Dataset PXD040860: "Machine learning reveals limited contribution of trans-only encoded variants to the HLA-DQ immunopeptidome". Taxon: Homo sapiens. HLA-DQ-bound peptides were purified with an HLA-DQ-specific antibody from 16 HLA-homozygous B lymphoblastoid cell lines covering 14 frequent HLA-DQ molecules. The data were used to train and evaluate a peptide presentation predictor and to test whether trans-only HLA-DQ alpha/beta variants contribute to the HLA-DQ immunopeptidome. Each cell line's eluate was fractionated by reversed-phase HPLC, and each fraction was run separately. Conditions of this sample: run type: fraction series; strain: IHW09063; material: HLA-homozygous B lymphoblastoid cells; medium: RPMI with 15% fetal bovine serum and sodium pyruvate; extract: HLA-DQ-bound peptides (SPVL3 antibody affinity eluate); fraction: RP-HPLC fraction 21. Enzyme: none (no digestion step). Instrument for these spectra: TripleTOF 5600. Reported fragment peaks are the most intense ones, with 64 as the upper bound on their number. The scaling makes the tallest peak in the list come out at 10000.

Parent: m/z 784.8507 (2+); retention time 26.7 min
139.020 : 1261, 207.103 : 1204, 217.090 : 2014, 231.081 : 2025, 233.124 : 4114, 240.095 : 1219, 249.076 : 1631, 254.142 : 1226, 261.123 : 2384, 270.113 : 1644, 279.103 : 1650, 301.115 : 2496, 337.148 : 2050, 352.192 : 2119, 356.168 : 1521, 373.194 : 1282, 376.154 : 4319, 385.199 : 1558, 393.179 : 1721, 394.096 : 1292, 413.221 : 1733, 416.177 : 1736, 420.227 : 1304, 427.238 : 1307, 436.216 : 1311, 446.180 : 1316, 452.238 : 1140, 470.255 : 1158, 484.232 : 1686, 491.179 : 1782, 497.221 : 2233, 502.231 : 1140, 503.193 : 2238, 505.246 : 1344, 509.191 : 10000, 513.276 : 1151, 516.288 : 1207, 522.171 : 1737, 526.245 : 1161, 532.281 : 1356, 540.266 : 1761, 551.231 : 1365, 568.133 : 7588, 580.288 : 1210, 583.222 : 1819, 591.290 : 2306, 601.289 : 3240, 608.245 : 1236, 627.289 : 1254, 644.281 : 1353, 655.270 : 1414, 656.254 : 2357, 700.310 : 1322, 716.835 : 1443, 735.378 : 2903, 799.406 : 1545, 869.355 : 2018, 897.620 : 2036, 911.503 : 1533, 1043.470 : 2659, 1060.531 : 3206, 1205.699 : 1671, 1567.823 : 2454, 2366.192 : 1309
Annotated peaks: y(2) = 249.076, y(4) = 509.191, y(5) = 656.254, y(7) = 869.355, b(2) = 217.090, b(4) = 416.177, b(7) = 700.310, b(8) = 799.406, b(10) = 1060.531, y(4)-18 = 491.179, b(3)-18 = 270.113, b(5)-18 = 526.245, b(10)-17 = 1043.470, int PYD = 376.154, int QQGV = 413.221
Candidate: DTAQQGVVNFPYDD
Est. probability: 99%
Next best: none
Modified residues: none
Molecular formula: C68H97N17O26
Calculated monoisotopic mass: 1567.6791 Da
Share of listed intensity explained: 31%
Protein's organism: Homo sapiens
Precursor neutral mass: 1567.687 Da